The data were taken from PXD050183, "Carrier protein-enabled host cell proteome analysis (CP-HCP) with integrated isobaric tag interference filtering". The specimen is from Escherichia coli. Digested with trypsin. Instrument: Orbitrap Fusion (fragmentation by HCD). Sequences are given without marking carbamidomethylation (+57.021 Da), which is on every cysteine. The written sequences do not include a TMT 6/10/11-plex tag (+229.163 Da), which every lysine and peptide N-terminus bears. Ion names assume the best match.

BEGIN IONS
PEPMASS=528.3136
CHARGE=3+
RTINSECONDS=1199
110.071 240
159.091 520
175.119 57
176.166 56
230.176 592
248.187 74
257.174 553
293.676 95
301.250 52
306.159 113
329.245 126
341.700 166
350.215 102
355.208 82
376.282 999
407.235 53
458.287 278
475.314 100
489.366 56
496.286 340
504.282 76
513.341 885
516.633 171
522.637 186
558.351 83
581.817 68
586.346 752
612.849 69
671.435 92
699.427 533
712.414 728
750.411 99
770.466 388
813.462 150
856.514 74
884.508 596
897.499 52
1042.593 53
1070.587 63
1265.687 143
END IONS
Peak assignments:
y1 +K: 376.28
y2 +H: 513.34
y2++: 257.17
y3++ +W: 350.22
y4 +N: 813.46
y4++: 407.24
b1 +V: 329.25
b2 +E: 458.29
b3 +Q: 586.35
b4 +L: 699.43
b5 +A: 770.47
b6 +N: 884.51
b7 +W: 1070.59
y3-NH3++: 341.70
a1: 301.25
a3: 558.35
a4: 671.44
a6: 856.51
a7: 1042.59
parent-NH3+++: 522.64
H immonium: 110.07
W immonium: 159.09
Possible sequences: {"VEQLANWHK": "99%"}
Formula: C67[13C]8H117N17[15N]2O18 | Mass error: +9.9 ppm | Cleavages seen: 8 of 8 | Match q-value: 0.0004 | Measured neutral mass: 1581.919 Da | Cleavage: one end was not made by the enzyme | Residues the ladder does not order: none